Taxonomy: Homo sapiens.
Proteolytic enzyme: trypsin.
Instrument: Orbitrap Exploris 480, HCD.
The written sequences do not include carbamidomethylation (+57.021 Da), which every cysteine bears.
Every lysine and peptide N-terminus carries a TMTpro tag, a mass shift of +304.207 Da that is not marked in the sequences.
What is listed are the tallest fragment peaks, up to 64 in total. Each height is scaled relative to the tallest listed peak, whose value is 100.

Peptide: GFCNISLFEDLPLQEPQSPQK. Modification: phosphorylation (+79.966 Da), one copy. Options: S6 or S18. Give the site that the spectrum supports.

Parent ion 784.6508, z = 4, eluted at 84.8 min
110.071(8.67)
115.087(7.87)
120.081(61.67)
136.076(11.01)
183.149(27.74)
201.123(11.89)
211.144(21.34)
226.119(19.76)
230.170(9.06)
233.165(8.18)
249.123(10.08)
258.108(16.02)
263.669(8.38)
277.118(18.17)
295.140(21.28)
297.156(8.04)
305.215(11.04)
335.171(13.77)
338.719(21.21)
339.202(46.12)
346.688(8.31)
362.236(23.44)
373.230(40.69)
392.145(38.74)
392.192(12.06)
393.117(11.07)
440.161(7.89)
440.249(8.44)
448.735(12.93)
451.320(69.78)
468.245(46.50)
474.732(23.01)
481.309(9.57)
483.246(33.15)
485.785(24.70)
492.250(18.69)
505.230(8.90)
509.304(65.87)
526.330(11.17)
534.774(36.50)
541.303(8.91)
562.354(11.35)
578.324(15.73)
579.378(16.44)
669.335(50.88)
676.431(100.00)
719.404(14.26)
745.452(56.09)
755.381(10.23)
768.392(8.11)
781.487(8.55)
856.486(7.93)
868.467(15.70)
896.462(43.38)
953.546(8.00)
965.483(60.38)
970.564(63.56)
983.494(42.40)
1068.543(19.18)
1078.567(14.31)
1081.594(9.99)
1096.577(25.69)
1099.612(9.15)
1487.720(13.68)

The modification must be on S18, not on S6, to fit y6++ at 534.774, b6+ at 983.494 and b7+ at 1096.577. Site = S18; peptide = GFCNISLFEDLPLQEPQS[Phospho]PQK.

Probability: 0.99
Ions assigned:
* 676.431 = y3+
* 451.320 = y1+
* 509.304 = b2+
* 970.564 = y6-H3PO4+
* 120.081 = Imm-F
* 965.483 = b6-H2O+
* 745.452 = y4-H3PO4+
* 669.335 = b3+
* 468.245 = int PLQE
* 339.202 = int PLQ
* 896.462 = b5+
* 983.494 = b6+
* 373.230 = y4-H3PO4++
* 392.145 = int FED
* 534.774 = y6++
* 183.149 = int LP-CO
* 1096.577 = b7+
* 485.785 = y6-H3PO4++
* 362.236 = b1+
* 211.144 = int LP
* 338.719 = y3++
* 226.119 = int PQ
* 1068.543 = y6+
* 277.118 = int FE
* 579.378 = y2+
* 258.108 = int QE
* 868.467 = a5+
* 1078.567 = b7-H2O+
* 719.404 = y10-H3PO4++
* 1487.720 = b10+
* 201.123 = int IS
* 562.354 = y2-NH3+
* 393.117 = int PQS[Phospho]
* 305.215 = whole tag
* 249.123 = int FE-CO
* 481.309 = a2+
* 1099.612 = y7-H3PO4+
* 505.230 = int LFED
* 768.392 = y10++